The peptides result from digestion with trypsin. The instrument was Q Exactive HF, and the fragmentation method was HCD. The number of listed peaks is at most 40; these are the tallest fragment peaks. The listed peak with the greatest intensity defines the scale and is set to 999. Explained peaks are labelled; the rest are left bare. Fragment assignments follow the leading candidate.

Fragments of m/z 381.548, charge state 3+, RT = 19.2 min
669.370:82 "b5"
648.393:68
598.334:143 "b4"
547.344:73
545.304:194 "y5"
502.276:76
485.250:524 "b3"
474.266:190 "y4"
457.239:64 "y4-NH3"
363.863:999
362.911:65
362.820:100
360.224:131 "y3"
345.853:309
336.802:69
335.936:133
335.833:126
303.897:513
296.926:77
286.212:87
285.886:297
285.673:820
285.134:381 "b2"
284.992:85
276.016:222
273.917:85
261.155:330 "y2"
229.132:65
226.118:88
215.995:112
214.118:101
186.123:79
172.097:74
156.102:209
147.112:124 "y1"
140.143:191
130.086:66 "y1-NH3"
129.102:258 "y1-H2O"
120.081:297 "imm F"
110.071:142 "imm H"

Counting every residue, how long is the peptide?
Peptide length = 9 residues.

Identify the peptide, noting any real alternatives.
1. FHK(+72.02)IANVNK - 0.90